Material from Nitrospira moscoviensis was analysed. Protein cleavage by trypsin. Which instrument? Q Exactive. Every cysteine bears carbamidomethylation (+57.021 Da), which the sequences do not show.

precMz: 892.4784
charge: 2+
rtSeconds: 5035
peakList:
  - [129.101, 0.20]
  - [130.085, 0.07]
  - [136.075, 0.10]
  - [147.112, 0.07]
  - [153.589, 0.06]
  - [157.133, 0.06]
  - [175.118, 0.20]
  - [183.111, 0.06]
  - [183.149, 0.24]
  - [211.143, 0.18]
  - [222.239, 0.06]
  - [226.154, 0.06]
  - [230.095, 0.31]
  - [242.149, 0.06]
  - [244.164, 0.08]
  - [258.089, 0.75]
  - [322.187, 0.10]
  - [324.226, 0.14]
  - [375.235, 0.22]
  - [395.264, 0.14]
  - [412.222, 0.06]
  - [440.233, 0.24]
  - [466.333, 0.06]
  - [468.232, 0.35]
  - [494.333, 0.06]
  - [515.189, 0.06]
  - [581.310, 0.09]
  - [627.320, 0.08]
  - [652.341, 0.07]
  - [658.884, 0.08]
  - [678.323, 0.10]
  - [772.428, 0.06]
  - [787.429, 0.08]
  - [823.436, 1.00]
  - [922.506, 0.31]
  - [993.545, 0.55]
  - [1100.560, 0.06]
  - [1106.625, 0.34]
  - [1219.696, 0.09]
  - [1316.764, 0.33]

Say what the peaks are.
175.118: y1 +R
375.235: y3 +SL
627.320: y5 +HD
823.436: y7 +PV
922.506: y8 +V
993.545: y9 +A
1106.625: y10 +L
1219.696: y11 +L
1316.764: y12 +P
658.884: y12^2
787.429: y14^2 +PC
678.323: b6
183.111: a2
183.149: internal-PL-CO
211.143: internal-PL
230.095: internal-PC-CO
258.089: internal-PC
324.226: internal-PLL
395.264: internal-PLLA
494.333: internal-PLLAV
581.310: internal-PCPLL
652.341: internal-PCPLLA

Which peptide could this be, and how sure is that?
1) (pyro)-QVPCPLLAVPVHDSLR (confidence 99%)

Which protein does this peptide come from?
Putative Universal stress protein (NITMOv2_2991, A0A0K2GEL7), residues 273 to 288.

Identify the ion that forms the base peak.
The ion y7 gives the peak at m/z 823.436; it corresponds to the last 7 residues (PVHDSLR), charge 1+.

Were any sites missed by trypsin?
Count: 0.